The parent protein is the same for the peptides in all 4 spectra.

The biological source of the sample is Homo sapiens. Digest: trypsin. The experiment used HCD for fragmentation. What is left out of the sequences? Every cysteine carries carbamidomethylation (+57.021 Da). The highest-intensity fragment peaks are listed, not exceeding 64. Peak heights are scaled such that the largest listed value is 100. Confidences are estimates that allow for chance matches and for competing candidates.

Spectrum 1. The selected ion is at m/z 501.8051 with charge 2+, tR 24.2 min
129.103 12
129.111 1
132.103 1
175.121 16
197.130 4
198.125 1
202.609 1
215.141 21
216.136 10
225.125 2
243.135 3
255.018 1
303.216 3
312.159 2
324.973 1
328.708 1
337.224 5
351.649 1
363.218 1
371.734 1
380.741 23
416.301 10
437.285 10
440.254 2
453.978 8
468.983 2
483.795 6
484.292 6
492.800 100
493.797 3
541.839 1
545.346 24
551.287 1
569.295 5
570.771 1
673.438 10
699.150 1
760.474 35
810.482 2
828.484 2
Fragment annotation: y(1) +R (175.12), y(2) +K (303.22), y(3) +I (416.30), y(4) +E (545.35), y(5) +K (673.44), y(5) 2+ (337.22), y(6) +S (760.47), y(6) 2+ (380.74), y(7) 2+ +L (437.29), b(2) +EL (243.14), b(7) (828.48), y(5)-NH3 2+ (328.71), y(6)-H2O 2+ (371.73), b(2)-H2O (225.13), b(3)-H2O (312.16), b(4)-H2O (440.25), b(5)-H2O (569.30), b(7)-H2O (810.48), a(2) (215.14), prec-H2O 2+ (492.80), int(SK-H2O) (198.13), int(SK) (216.14)
ID: ELSKEIKR, 99%

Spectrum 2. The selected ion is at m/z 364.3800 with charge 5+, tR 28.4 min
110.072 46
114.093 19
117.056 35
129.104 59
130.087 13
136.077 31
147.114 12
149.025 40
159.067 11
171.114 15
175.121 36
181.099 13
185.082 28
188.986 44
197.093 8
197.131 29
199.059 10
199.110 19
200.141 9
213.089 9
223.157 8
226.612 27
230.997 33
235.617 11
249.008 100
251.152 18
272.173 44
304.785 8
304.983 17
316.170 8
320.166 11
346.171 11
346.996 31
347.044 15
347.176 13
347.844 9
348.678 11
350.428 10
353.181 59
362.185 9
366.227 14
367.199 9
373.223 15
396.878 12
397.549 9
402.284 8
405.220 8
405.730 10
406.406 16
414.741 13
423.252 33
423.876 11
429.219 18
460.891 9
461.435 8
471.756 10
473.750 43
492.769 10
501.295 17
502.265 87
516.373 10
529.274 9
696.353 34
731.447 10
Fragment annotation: y(1) +R (175.12), y(2) +P (272.17), y(3) +T (373.22), y(4) +E (502.27), y(5) 2+ +H (320.17), y(6) +G (696.35), y(6) 2+ (348.68), y(7) 2+ +L (405.22), y(8) 2+ +H (473.75), y(8) 3+ (316.17), y(10) 3+ +LE (396.88), b(2) +PT (199.11), y(9)-H2O 2+ (529.27), b(2)-H2O (181.10), a(2) (171.11), Imm-H (110.07)
ID: PTETSNLEHLGHETPR, 90%

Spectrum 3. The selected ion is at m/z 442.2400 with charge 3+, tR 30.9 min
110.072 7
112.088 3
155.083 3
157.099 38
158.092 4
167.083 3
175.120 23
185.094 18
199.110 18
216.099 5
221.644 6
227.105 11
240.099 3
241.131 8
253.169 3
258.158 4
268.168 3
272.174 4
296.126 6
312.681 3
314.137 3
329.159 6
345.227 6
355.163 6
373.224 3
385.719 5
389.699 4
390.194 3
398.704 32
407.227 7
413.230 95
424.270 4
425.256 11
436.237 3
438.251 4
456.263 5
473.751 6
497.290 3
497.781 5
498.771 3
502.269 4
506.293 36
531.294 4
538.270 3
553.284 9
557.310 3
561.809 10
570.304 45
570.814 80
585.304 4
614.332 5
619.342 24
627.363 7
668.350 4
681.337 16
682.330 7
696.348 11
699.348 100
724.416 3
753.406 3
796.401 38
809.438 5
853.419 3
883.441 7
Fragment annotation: y(1) +R (175.12), y(3) +GL (345.23), y(4) 2+ +P (221.64), y(5) +D (557.31), y(6) +G (614.33), y(7) 2+ +R (385.72), y(9) 2+ +QL (506.29), y(10) 2+ +E (570.81), y(11) 2+ +P (619.34), y(11) 3+ (413.23), b(2) +SP (185.09), b(3) +E (314.14), b(8) (883.44), y(1)-NH3 (158.09), y(4)-H2O (424.27), y(4)-NH3 (425.26), y(7)-NH3 (753.41), y(9)-H2O 2+ (497.29), y(9)-NH3 2+ (497.78), y(10)-H2O 2+ (561.81), b(2)-H2O (167.08), b(3)-H2O (296.13), a(2) (157.10), prec-H2O 3+ (436.24), int(PGL) (268.17), int(RGD) (329.16), int(PEQ) (355.16), Imm-R-NH3 (112.09)
ID: SPEQLRGDPGLR, 99%

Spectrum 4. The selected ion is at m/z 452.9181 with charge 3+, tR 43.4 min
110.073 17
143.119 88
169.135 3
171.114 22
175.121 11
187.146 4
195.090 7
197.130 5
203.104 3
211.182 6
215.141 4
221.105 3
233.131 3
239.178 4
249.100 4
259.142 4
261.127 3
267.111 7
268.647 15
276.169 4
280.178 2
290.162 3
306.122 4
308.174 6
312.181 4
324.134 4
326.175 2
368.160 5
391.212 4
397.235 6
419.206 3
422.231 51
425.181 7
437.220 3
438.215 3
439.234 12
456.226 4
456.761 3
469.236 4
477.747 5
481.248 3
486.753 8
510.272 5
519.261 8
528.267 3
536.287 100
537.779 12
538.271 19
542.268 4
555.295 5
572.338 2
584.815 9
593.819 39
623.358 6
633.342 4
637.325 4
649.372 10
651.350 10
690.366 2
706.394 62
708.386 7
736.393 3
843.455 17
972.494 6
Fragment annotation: y(1) +R (175.12), y(2) +T (276.17), y(3) +Y (439.23), y(4) +P (536.29), y(4) 2+ (268.65), y(5) +I (649.37), y(6) +G (706.39), y(7) +H (843.46), y(7) 2+ (422.23), y(8) +Q[Deamidated] (972.49), y(8) 2+ (486.75), y(10) 2+ +LT (593.82), b(2) +GL (171.11), b(6) (651.35), y(2)-NH3 (259.14), y(4)-NH3 (519.26), y(8)-H2O 2+ (477.75), y(9)-H2O 2+ (528.27), y(10)-H2O 2+ (584.82), b(6)-H2O (633.34), b(7)-H2O (690.37), a(2) (143.12), a(6) (623.36), int(LT-CO) (187.15), int(HG) (195.09), int(LT-H2O) (197.13), int(LT) (215.14), int(PY-CO) (233.13), int(PY) (261.13), int(Q[Deamidated]H) (267.11), int(HGI) (308.17), int(Q[Deamidated]HG) (324.13), int(TQ[Deamidated]H) (368.16), int(TQ[Deamidated]HG) (425.18), int(Q[Deamidated]HGI) (437.22), int(LTQ[Deamidated]H) (481.25), Imm-H (110.07)
ID: GLLTQ[Deamidated]HGIPYTR, 99%

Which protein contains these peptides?
N-acetylglucosamine-1-phosphotransferase subunit gamma (GNPTG, Q9UJJ9).

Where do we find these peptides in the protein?
ELSKEIKR (251-258), GLLTQHGIPYTR (261-272), PTETSNLEHLGHETPR (273-288), SPEQLRGDPGLR (291-302).

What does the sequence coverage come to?
Covered: 48 of 305 residues = 16%.